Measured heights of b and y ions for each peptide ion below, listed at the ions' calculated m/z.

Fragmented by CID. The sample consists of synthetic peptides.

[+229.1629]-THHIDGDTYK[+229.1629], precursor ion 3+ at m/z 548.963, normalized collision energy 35
270.173 2 y2 2+
303.172 83 b3 2+
320.697 2 y3 2+
331.218 4 b1
359.714 54 b4 2+
376.276 35 y1
378.210 2 y4 2+
406.721 3 y5 2+
417.227 63 b5 2+
445.738 12 b6 2+
464.235 7 y6 2+
468.277 65 b2
503.251 100 b7 2+
520.777 20 y7 2+
539.339 50 y2
553.775 4 b8 2+
589.306 18 y8 2+
605.336 43 b3
635.307 8 b9 2+
640.387 49 y3
657.836 4 y9 2+
718.420 4 b4
755.414 12 y4
812.435 33 y5
833.447 2 b5
927.462 62 y6
1005.495 2 b7
1040.546 10 y7

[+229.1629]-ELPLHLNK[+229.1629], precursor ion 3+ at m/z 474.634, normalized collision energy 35
302.205 1 y3 2+
359.213 6 b1
370.734 25 y4 2+
376.276 11 y1
410.250 100 b5 2+
466.792 4 b6 2+
490.319 60 y2
523.813 15 b7 2+
532.345 6 y7 2+
569.350 2 b3
603.403 58 y3
682.434 71 b4
740.462 3 y4
819.493 3 b5

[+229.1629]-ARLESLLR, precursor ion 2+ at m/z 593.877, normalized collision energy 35
175.119 22 y1
288.203 4 y2
301.207 6 b1
350.221 8 b4 2+
365.727 2 y6 2+
393.737 3 b5 2+
401.287 3 y3
443.777 3 y7 2+
450.279 16 b6 2+
457.308 16 b2
488.319 87 y4
506.821 45 b7 2+
570.393 21 b3
617.362 7 y5
699.435 65 b4
730.446 28 y6
786.467 3 b5
886.547 3 y7
899.551 22 b6
1012.635 100 b7

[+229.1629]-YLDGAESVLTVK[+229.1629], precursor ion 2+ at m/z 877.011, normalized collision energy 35
376.276 27 y1
393.234 17 b1
475.344 13 y2
506.318 11 b2
576.392 21 y3
621.345 100 b3
624.356 11 y10 2+
678.366 6 b4
689.476 24 y4
749.403 20 b5
788.544 5 y5
965.478 10 b7
1004.619 10 y7
1064.546 12 b8
1075.656 3 y8
1132.677 76 y9
1177.630 14 b9
1247.704 11 y10
1278.678 6 b10
1360.788 22 y11
1377.746 6 b11

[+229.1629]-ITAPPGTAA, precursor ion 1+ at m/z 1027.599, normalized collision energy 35
343.254 7 b1
416.214 6 y5
444.302 21 b2
513.267 100 y6
515.339 64 b3
584.304 5 y7
612.392 11 b4
685.352 2 y8
766.466 6 b6
867.514 29 b7
938.551 27 b8

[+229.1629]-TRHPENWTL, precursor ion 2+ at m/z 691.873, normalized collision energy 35
233.150 2 y2
331.218 3 b1
361.219 1 b4 2+
425.740 35 b5 2+
482.762 65 b6 2+
487.319 24 b2
526.767 6 y8 2+
533.272 2 y4
575.801 81 b7 2+
624.378 34 b3
626.325 100 b8 2+
662.314 9 y5
759.367 27 y6
850.473 13 b5
896.426 9 y7
964.516 8 b6
1052.527 4 y8
1150.595 3 b7

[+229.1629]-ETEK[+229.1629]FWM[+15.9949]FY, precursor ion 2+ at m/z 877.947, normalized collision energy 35
329.150 2 y2
359.213 11 b1
460.260 8 b2
473.784 13 b4 2+
476.185 3 y3
547.318 30 b5 2+
583.799 3 y6 2+
589.303 24 b3
640.358 98 b6 2+
648.320 2 y7 2+
662.264 3 y4
698.844 1 y8 2+
713.876 87 b7 2+
787.410 100 b8 2+
809.333 2 y5
946.561 15 b4
1093.629 21 b5
1166.591 16 y6
1279.709 15 b6
1295.633 4 y7
1396.681 11 y8
1426.744 3 b7

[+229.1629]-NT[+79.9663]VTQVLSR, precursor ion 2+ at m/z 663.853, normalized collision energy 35
262.151 2 y2
344.213 7 b1
375.235 4 y3
474.303 5 y4
525.227 14 b2
602.362 9 y5
624.296 100 b3
703.410 20 y6
725.343 1 b4
802.478 65 y7
853.402 4 b5
952.470 7 b6
983.492 1 y8
1065.554 3 b7
1152.586 2 b8

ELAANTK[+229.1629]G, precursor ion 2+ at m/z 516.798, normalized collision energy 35
243.134 5 b2
314.171 7 b3
324.698 2 y4 2+
360.216 3 y5 2+
385.208 6 b4
395.735 10 y6 2+
433.297 20 y2
452.277 5 y7 2+
479.282 28 b7 2+
499.251 100 b5
534.345 24 y3
600.299 4 b6
648.388 26 y4
719.425 15 y5
790.462 11 y6